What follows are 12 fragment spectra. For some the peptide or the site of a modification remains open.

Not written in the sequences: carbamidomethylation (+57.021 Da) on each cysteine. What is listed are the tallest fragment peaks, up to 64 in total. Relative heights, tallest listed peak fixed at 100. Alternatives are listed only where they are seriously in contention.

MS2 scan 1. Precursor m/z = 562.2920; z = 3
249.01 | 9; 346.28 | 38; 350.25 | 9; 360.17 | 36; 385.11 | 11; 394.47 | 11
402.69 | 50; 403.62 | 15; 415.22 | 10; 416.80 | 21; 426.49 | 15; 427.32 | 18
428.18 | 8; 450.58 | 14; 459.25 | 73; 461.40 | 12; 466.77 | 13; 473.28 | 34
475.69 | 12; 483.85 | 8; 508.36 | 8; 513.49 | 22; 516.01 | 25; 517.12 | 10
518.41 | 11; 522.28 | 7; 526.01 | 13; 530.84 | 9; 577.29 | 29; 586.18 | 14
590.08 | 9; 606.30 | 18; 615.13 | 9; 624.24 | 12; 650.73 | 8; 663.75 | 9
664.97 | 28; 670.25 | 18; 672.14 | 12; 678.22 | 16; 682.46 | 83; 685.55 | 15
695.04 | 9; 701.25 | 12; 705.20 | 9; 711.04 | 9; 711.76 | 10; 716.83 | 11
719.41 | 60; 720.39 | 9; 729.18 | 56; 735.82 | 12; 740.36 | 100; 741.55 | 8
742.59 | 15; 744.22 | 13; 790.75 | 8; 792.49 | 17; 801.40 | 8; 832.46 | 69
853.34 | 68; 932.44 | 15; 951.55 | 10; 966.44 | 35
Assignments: y6 = 740.36, y7 +I = 853.34, y7(2+) = 427.32, y8 +L = 966.44, y8(2+) = 483.85, y13(2+) = 792.49, b3 +TEE = 360.17, b7 = 832.46, b7(2+) = 416.80, b8(2+) +I = 473.28, b6-18 = 701.25, y6 isotope = 741.55
Putative IDs: {"TEEEDDLIHTKAKR": "highly likely"}
Precursor error: +6.8 ppm
Source protein: Cytokine receptor-like factor 2 (Crlf2, A0A0R4J0F5)

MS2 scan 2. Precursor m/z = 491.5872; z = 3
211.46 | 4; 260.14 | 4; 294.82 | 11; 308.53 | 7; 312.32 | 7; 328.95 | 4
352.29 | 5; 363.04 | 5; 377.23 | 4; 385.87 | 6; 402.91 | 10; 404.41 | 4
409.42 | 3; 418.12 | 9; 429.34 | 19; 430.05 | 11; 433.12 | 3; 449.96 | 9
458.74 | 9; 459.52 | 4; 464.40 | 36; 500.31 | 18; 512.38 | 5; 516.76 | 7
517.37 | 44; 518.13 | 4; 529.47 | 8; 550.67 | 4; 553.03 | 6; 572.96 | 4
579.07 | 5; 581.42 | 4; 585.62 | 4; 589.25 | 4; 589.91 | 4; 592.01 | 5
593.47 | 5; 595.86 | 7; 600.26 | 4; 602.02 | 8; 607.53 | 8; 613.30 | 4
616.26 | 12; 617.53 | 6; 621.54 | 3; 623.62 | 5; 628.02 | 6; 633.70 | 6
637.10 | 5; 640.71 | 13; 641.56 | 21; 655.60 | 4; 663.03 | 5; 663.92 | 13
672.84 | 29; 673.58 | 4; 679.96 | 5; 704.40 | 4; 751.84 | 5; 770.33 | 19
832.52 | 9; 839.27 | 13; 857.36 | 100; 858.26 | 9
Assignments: y2 +LK = 260.14, y4 +DH = 512.38, y6 +EE = 770.33, y7 +S = 857.36, y7(2+) = 429.34, y12(2+) = 672.84, b4 = 418.12, b5 +V = 517.37, b6 +V = 616.26, b8 +SE = 832.52, b5-17 = 500.31, b12(2+) or y12-18(2+) = 663.92, y7 isotope = 858.26
Putative IDs: {"KAAM[Oxidation]VVSEEDHLK": "almost certain"}
Precursor error: +3.9 ppm
Source protein: Ryanodine receptor 2 (Ryr2, E9Q401)

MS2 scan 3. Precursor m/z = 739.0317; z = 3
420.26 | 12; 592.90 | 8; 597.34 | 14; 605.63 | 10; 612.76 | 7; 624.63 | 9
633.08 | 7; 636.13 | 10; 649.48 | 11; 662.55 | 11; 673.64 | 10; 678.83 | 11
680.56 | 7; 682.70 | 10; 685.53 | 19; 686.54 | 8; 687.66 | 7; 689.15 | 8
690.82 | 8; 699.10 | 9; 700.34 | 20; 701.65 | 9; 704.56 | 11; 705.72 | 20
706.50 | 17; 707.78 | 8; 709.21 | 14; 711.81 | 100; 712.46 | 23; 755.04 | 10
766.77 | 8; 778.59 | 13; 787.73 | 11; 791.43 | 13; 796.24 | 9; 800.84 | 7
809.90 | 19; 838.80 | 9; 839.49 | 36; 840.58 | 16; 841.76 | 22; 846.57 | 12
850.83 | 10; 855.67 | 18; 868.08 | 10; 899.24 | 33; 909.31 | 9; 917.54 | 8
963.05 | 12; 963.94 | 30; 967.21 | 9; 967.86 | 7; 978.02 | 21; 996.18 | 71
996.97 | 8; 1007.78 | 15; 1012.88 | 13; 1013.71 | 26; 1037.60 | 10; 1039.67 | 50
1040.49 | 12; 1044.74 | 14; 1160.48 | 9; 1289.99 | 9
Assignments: y7 = 839.49, y9 +SS = 1013.71, y10 +M[Oxidation] = 1160.48, y14(2+) = 766.77, y15(2+) +S = 809.90, y18(2+) +SLD = 967.86, y19(2+) +G = 996.18, y20(2+) +S = 1039.67, b6 = 597.34, b14(2+) = 689.15, y7 isotope = 840.58
Putative IDs: {"HSGSLDSAATQM[Oxidation]SSPQLTRPK": "almost certain"}
Precursor error: +1.5 ppm
Source protein: PGC-1 and ERR-induced regulator in muscle protein 1 (Perm1, Q149B8)

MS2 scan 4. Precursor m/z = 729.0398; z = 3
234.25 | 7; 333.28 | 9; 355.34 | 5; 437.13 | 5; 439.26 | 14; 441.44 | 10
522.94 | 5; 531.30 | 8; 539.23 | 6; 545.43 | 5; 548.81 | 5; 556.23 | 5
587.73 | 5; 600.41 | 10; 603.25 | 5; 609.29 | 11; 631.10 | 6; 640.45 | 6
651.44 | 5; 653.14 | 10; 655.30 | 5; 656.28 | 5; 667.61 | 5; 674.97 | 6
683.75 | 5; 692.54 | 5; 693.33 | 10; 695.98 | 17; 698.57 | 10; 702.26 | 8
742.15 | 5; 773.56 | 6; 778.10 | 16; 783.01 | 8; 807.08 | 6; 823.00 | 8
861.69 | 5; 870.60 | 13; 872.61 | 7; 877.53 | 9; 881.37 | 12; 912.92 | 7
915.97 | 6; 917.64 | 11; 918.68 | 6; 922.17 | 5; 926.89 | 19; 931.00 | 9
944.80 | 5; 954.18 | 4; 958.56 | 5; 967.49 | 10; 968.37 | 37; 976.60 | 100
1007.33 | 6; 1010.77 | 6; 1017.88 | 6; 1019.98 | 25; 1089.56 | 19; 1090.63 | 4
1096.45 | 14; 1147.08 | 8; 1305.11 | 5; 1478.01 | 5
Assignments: y2 +SK = 234.25, y3 +V = 333.28, y7 = 881.37, y7(2+) = 441.44, y8 +S = 968.37, y9 +Q = 1096.45, y9(2+) = 548.81, y14(2+) = 778.10, y16(2+) +YL = 915.97, y18(3+) +VR = 695.98, b3 +VVR = 355.34, b6 +YLA = 702.26, b10 = 1089.56, b10(2+) = 545.43, b11(2+) +Q = 609.29, b12(2+) +S = 653.14, b15(2+) +CQM[Oxidation] = 870.60, b16(2+) +L = 926.89, b17(2+) +V = 976.60, b18(2+) +S = 1019.98, b9-18 = 958.56, b11-18(2+) = 600.41, b17-18(2+) = 967.49, b10 isotope = 1090.63
Putative IDs: {"VVRYLAGCGLQSCQM[Oxidation]LVSK": "almost certain"}
Precursor error: +5.6 ppm
Source protein: Ryanodine receptor 2 (Ryr2, E9Q401)

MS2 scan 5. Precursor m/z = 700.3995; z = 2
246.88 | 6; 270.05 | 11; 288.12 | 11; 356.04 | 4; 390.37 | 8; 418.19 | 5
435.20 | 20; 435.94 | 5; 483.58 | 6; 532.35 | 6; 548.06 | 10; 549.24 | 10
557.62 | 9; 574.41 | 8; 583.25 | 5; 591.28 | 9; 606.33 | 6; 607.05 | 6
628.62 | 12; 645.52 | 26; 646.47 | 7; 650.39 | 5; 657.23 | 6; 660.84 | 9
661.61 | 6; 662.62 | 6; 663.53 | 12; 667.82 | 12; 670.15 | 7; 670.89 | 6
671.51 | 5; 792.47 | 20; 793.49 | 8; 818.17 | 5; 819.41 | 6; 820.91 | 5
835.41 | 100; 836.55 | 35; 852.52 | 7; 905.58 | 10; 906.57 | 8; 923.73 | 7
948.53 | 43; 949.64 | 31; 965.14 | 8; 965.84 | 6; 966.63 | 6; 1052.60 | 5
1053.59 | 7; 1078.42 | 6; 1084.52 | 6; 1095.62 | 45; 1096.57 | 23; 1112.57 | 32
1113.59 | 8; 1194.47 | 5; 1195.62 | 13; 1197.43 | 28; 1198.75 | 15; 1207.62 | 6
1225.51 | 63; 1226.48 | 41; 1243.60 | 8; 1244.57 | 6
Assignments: y4 = 591.28, y6 +FN = 852.52, y8 +FL = 1112.57, y9(2+) +V = 606.33, b10 = 1225.51, y6-17 = 835.41, b3-18 = 270.05, b10-18 = 1207.62, a9 = 1084.52, b3 or y2 = 288.12, b4 or y3 = 435.20, b8-17 or y7-17 = 948.53, y6-17 isotope = 836.55, y8 isotope = 1113.59, b10 isotope = 1226.48
Putative IDs: {"STVFLFNRFIR": "almost certain"}
Precursor error: +5.2 ppm
Source protein: Ryanodine receptor 2 (Ryr2, E9Q401)

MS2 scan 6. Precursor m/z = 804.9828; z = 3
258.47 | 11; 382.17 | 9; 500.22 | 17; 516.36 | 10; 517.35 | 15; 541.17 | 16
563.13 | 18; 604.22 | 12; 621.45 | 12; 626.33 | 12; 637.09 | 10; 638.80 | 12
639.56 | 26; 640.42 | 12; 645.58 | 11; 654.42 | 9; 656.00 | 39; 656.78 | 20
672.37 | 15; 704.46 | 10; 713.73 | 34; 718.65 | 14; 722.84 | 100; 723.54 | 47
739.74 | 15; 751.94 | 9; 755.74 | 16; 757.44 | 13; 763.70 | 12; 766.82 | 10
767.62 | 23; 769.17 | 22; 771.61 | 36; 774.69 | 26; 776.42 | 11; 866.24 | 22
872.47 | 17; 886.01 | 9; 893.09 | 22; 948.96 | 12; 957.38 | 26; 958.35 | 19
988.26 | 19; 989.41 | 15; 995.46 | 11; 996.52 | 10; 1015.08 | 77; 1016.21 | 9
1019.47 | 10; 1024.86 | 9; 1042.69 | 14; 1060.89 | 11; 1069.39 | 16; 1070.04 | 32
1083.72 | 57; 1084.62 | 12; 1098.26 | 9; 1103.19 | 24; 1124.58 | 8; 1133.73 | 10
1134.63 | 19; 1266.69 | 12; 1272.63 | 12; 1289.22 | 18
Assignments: y7 = 866.24, y8 +E = 995.46, y9 +E = 1124.58, y11(2+) +GE = 656.00, y12(2+) +D = 713.73, y15(2+) +EDD = 893.09, y16(2+) +E = 957.38, y16(3+) = 638.80, y17(2+) +D = 1015.08, y18(2+) +H = 1083.72, y18(3+) = 722.84, b4 = 500.22, b8 = 988.26, b9 +D = 1103.19, b11 +GE = 1289.22, b11(2+) = 645.58, b13(2+) +EE = 774.69, b18(2+) = 1069.39, b19(2+) +E = 1133.73
Putative IDs: {"SCHDEEDDDGEEEVKSFEEK": "almost certain"}
Precursor error: +3.4 ppm
Source protein: Ryanodine receptor 2 (Ryr2, E9Q401)

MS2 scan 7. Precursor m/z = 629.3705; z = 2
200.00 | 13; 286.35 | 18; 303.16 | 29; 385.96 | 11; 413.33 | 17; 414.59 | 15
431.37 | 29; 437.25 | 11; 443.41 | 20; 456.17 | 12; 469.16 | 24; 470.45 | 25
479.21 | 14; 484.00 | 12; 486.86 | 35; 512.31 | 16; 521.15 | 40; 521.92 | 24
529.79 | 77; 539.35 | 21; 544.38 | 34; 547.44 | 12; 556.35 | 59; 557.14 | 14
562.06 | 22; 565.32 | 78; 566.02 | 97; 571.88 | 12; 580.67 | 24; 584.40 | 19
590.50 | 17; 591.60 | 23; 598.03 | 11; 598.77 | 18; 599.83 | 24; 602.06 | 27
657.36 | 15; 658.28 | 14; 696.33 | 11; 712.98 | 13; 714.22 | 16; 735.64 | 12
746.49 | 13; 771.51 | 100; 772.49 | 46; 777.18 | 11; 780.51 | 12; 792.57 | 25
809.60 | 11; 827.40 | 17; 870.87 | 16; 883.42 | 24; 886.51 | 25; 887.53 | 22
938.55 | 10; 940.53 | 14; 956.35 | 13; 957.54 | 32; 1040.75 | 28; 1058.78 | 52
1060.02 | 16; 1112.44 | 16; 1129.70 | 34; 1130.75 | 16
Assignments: y2 +QR = 303.16, y3 +K = 431.37, y4 +I = 544.38, y5 +L = 657.36, y6 +N = 771.51, y7 +D = 886.51, y8 +A = 957.54, y9 +T = 1058.78, y9(2+) = 529.79, y10 +A = 1129.70, y10(2+) = 565.32, b8 = 827.40, y3-18 = 413.33, y8-17 = 940.53, b7-18 = 696.33, b9-17 = 938.55, y6 isotope = 772.49, y10 isotope = 1130.75
Putative IDs: {"KATADNLIKQR": "almost certain"}
Precursor error: +5.1 ppm
Source protein: Enoyl-CoA delta isomerase 1, mitochondrial (Eci1, P42125)

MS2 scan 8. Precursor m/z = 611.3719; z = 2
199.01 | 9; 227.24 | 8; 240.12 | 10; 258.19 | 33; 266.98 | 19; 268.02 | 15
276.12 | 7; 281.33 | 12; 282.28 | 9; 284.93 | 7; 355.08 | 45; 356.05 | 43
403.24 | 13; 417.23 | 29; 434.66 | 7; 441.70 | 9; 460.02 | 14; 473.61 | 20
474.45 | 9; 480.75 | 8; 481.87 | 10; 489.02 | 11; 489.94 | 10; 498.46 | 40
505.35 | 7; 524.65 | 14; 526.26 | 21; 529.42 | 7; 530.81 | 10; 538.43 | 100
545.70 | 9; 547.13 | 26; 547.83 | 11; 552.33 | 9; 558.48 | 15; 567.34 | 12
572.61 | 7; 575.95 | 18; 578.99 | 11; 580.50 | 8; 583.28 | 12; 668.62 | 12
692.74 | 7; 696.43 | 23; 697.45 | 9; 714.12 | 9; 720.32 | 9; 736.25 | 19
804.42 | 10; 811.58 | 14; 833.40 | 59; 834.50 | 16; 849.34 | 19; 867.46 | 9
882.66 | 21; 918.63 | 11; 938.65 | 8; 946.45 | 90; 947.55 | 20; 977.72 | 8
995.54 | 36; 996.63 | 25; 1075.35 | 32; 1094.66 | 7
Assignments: y2 +EK = 276.12, y4 +HI = 526.26, y6 +RE = 811.58, y7 +A = 882.66, y7(2+) = 441.70, y8 +I = 995.54, y8(2+) = 498.46, b2 +LI = 227.24, b5 +IAR = 567.34, b6 +E = 696.43, b7 +H = 833.40, b8 +I = 946.45, b9 +E = 1075.35, b9(2+) = 538.43, y8-18 = 977.72, a2 = 199.01, b6 isotope = 697.45, b7 isotope = 834.50, b8 isotope = 947.55, y8 isotope = 996.63
Putative IDs: {"LIIAREHIEK": "almost certain"}
Precursor error: +4.2 ppm
Source protein: Medium-chain specific acyl-CoA dehydrogenase, mitochondrial (Acadm, P45952)

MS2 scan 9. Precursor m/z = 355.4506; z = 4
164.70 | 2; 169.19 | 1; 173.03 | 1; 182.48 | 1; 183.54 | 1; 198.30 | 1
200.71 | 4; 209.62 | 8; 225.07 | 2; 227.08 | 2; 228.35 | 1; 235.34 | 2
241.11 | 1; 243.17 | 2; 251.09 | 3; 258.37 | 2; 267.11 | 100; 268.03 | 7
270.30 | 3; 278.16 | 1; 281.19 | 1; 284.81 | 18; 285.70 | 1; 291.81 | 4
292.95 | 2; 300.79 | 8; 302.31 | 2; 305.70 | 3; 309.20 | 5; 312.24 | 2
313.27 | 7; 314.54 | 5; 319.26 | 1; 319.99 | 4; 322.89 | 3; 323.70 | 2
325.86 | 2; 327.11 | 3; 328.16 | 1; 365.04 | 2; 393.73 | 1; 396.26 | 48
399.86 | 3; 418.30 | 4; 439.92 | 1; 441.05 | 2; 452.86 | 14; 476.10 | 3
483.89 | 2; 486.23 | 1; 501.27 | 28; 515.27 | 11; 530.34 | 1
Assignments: y6(2+) = 396.26, y7(2+) +I = 452.86, b5 = 515.27, b4(2+) or y3(2+) = 209.62, b9(2+) or y8(2+) = 501.27
Putative IDs: {"SKSDPIM[Oxidation]LLKDR": "more likely than not"}

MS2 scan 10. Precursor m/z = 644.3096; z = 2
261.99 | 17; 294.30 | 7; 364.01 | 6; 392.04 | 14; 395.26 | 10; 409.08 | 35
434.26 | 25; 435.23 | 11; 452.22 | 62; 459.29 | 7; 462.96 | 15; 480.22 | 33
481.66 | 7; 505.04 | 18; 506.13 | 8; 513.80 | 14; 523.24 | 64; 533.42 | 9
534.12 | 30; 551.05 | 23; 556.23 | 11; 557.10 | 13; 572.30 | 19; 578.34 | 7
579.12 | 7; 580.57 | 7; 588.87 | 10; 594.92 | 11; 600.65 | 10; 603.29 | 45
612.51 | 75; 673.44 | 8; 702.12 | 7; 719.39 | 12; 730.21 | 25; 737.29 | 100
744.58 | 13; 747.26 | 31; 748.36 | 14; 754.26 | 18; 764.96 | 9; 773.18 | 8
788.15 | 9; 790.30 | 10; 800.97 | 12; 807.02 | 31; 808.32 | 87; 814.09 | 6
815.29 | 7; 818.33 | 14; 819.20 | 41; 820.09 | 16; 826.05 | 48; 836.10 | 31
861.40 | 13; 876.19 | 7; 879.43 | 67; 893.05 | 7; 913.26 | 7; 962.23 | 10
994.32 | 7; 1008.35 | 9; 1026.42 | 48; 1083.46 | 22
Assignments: y2 +DK = 261.99, y3 +F = 409.08, y4 +A = 480.22, y9(2+) = 523.24, b6 = 737.29, b7 +A = 808.32, b8 +A = 879.43, b9 +F = 1026.42, b7-18 = 790.30, b8-18 = 861.40, b9-18 = 1008.35
Putative IDs: {"ELTYTEAAFDK": "highly likely"}
Precursor error: +1.2 ppm
Source protein: Cytosolic phospholipase A2 epsilon (Pla2g4e, Q50L42)

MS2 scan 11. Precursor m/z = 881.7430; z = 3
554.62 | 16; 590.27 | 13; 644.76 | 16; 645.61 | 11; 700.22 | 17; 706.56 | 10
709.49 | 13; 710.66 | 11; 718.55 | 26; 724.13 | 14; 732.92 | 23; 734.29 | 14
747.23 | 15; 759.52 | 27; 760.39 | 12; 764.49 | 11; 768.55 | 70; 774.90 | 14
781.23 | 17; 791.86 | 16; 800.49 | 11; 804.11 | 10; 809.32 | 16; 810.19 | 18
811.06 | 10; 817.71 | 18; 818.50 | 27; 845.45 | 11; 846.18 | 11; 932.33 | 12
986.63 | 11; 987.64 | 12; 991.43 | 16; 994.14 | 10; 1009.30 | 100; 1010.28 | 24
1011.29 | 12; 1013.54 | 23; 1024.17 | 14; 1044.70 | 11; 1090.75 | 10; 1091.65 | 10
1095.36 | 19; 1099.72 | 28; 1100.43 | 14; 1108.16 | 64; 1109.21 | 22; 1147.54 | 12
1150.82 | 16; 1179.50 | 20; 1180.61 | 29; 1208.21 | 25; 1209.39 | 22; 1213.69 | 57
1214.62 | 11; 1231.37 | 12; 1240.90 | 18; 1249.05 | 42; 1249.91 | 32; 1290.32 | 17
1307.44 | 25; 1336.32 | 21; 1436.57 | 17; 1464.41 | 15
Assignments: y7 = 747.23, y9 +M[Oxidation]D = 1009.30, y10 +V = 1108.16, y11 +A = 1179.50, y12 +Q = 1307.44, y13(2+) +Q = 718.55, y14(2+) +L = 774.90, y18(2+) = 1013.54, y20(2+) +QF = 1150.82, b6 = 781.23, b8 +DQ = 1024.17, b9 +A = 1095.36, b12(2+) +LQQ = 732.92, b13(2+) +A = 768.55, b14(2+) +V = 817.71, b19(2+) = 1099.72, b21(2+) +NN = 1213.69, b22(2+) +A = 1249.05, b20-18(2+) = 1147.54, y11(2+) or a5 = 590.27, y9 isotope = 1010.28, y10 isotope = 1109.21
Putative IDs: {"DVKQFYDQALQQAVM[Oxidation]DDDANNAK": "almost certain"}
Precursor error: +5.8 ppm
Source protein: CD81 antigen (Cd81, P35762)

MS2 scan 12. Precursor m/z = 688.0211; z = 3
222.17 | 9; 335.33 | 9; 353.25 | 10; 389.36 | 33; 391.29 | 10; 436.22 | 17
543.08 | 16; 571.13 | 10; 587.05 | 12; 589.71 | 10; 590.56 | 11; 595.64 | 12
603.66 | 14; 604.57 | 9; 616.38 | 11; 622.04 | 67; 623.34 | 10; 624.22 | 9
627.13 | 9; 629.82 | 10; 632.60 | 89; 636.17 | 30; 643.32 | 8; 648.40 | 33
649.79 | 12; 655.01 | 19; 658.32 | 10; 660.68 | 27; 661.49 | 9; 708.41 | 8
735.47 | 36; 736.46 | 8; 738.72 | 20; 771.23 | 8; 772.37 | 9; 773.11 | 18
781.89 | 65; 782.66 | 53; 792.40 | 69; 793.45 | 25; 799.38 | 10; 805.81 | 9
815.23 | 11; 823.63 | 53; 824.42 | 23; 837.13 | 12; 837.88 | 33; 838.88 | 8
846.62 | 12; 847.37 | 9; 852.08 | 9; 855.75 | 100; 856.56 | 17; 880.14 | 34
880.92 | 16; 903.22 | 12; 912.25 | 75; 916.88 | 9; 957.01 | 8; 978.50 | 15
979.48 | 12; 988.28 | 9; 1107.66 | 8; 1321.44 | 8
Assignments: y3 +TLR = 389.36, y6 +GSD = 648.40, y7 +S = 735.47, y8 +G = 792.40, y9 +W = 978.50, y10 +E = 1107.66, y11(2+) +R = 632.60, y13(2+) +VI = 738.72, y14(2+) +S = 781.89, y15(2+) +M[Oxidation] = 855.75, y16(2+) +I = 912.25, b3 +[Gln->pyro-Glu]-QKI = 353.25, b7 = 799.38, b9(2+) +RE = 543.08, b10(2+) +W = 636.17, b15(2+) = 837.88, y14-18(2+) = 773.11, y15-18(2+) = 846.62, b2-18 = 222.17, b10-18(2+) = 627.13, b14-18(2+) = 771.23, y8 isotope = 793.45
Putative IDs: {"[Gln->pyro-Glu]-QKIM[Oxidation]SVIREWGSGSDTLR": "almost certain"}
Precursor error: +4.9 ppm
Source protein: Sarcoplasmic/endoplasmic reticulum calcium ATPase 2 (Atp2a2, O55143)

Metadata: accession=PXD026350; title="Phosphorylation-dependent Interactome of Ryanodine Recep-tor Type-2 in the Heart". Source organism: Mus musculus. The sample: material: heart ventricle lysate. Proteolysis was carried out with trypsin. MS2 spectra: CID, acquired on LTQ Orbitrap Discovery. Fragments were measured at unit resolution, so match them within 0.5 m/z.